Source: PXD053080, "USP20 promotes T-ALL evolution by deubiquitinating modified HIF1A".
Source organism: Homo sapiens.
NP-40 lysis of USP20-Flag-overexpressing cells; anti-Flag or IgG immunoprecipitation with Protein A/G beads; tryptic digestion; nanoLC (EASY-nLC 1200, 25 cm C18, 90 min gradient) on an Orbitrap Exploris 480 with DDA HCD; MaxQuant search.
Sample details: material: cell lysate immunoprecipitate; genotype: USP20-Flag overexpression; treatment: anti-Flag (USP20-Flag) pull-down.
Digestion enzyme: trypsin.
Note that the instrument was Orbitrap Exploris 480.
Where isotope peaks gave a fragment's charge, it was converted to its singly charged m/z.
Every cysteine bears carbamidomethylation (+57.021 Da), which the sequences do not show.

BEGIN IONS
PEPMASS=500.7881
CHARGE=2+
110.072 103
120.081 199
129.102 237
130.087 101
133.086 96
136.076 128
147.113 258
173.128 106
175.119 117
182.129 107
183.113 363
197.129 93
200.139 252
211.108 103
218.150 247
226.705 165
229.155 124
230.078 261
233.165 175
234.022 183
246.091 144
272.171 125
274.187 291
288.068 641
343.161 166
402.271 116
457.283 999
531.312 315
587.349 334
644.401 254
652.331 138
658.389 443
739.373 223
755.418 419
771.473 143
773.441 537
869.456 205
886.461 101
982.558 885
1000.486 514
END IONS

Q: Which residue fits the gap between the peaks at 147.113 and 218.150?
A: The spacing comes out at 71.037. That corresponds to alanine (A), residue mass 71.037.

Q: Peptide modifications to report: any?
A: Modifications to report: none.

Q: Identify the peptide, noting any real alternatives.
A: QVEIEALAK - 0.99

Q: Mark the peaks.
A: 129.10 (y1-H2O); 130.09 (y1-NH3); 147.11 (y1); 200.14 (a2); 211.11 (b2-NH3); 218.15 (y2); 402.27 (y4); 531.31 (y5); 644.40 (y6); 652.33 (b6-H2O); 773.44 (y7)